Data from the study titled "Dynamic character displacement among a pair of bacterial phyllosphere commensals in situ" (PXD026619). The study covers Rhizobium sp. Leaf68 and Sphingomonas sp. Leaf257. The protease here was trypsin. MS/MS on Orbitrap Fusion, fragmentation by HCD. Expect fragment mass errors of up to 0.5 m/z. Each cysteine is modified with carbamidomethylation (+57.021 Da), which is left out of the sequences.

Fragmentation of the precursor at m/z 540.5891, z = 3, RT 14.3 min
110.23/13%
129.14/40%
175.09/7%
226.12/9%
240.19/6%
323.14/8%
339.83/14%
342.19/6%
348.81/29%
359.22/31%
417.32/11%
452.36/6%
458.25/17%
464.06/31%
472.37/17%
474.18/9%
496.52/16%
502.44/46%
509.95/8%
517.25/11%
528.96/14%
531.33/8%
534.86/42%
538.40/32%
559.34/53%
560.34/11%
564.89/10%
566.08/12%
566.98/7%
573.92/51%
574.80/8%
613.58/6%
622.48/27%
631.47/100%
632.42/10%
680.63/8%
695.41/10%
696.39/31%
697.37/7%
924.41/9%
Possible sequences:
1. N(deam)DKDAGGQHHSIPSR (95%)
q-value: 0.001
Measured neutral mass: 1618.745 Da
Peaks accounted for: 110.23 imm H, 175.09 y1, 348.81 y6++ or b10-H2O+++, 359.22 y3 or b3, 417.32 y7++, 464.06 y13+++, 472.37 y4, 474.18 b4, 502.44 y14+++, 509.95 y9++, 517.25 a5, 531.33 b10++, 534.86 precursor-H2O+++, 538.40 y10++, 559.34 y5, 560.34 y5 M+1, 564.89 y11-H2O++, 573.92 y11++, 622.48 b12-H2O++ or y12-H2O++, 631.47 y12++ or b12++, 695.41 y13++, 696.39 y6, 697.37 y6 M+1, 924.41 b9